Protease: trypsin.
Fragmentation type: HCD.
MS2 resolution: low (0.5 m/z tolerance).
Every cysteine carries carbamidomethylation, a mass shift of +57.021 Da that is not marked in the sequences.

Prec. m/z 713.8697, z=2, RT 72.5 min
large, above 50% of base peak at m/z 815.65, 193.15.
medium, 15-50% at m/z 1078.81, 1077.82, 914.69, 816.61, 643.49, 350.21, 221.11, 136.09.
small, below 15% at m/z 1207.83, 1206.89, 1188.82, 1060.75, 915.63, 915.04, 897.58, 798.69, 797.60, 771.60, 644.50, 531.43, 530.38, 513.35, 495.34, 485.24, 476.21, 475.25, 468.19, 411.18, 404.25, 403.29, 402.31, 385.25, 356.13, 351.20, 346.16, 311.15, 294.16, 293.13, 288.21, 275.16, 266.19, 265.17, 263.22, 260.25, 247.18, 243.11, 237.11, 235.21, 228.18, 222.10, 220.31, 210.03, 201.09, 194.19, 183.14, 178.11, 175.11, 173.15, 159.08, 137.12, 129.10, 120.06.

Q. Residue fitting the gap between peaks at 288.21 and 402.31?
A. The peaks are 114.10 apart, matching asparagine (N) with residue mass 114.04.

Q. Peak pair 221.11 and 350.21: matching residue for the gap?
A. The residue matching the gap of 129.10 is glutamate (E), residue mass 129.04.

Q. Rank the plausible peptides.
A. GYEYVTALQNLR, probability 0.99

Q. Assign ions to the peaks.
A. 175.11 = y1; 288.21 = y2; 402.31 = y3; 530.38 = y4; 643.49 = y5; 815.65 = y7; 914.69 = y8; 1077.82 = y9; 1206.89 = y10; 221.11 = b2; 350.21 = b3; 385.25 = y3-NH3; 797.60 = y7-H2O; 798.69 = y7-NH3; 1060.75 = y9-NH3; 1188.82 = y10-H2O; 495.34 = b4-H2O; 193.15 = a2; 485.24 = a4; 136.09 = Imm-Y; 351.20 = b3 13C; 403.29 = y3 13C; 531.43 = y4 13C; 644.50 = y5 13C; 816.61 = y7 13C; 1078.81 = y9 13C; 1207.83 = y10 13C

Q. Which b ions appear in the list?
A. b2 and b3.